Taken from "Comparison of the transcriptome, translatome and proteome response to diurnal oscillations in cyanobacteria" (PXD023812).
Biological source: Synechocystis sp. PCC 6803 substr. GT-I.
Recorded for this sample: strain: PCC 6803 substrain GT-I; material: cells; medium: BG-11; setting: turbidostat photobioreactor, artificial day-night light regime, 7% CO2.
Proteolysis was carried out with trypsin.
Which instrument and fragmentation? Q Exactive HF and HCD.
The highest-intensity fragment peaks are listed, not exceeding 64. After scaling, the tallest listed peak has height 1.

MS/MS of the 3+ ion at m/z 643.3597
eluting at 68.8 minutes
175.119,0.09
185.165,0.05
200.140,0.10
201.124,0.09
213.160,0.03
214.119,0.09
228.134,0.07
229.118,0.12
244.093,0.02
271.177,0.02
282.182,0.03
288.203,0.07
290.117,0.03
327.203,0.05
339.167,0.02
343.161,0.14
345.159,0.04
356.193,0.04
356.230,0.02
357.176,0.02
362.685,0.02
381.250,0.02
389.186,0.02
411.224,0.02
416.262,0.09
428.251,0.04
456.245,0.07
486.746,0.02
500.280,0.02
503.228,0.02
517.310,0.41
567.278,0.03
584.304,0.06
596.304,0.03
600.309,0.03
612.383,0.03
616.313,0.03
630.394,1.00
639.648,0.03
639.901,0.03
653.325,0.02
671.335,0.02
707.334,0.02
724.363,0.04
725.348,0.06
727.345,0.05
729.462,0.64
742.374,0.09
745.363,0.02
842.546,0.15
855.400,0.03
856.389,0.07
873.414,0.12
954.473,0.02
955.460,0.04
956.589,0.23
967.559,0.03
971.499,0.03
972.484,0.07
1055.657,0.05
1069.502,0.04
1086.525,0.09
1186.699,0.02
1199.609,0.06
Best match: VENLQSAMVNLVLTQIR [confident]
Formula: C83H146N24O26S; Monoisotopic mass: 1927.0561 Da; Share of listed intensity explained: 92%; Cleavages seen: 15 of 16; Neutral mass: 1927.057 Da
Labelled peaks: 630.394 y5, 729.462 y6, 517.310 y4, 956.589 y8, 842.546 y7, 343.161 b3, 873.414 b8, 229.118 b2, 200.140 int. NL-CO, 742.374 b7, 175.119 y1, 201.124 a2, 416.262 y3, 214.119 int. VN, 1086.525 b10, 288.203 y2, 856.389 b8-NH3, 456.245 b4, 972.484 b9, 228.134 int. NL, 725.348 b7-NH3, 584.304 b5, 1199.609 b11, 1055.657 y9, 185.165 int. LV-CO, 327.203 int. VNL, 724.363 b7-H2O, 428.251 a4, 955.460 b9-NH3, 356.193 int. NLQ, 345.159 int. MVN, 1069.502 b10-NH3, 213.160 int. LV, 855.400 b8-H2O, 612.383 y5-H2O, 290.117 int. SAM, 567.278 b5-NH3, 1186.699 y10, 954.473 b9-H2O, 671.335 b6, 244.093 int. EN, 389.186 int. SAMV, 271.177 y2-NH3, 339.167 int. ENL-H2O, 653.325 b6-H2O, 357.176 int. ENL, 356.230 y6-H2O++, 500.280 y4-NH3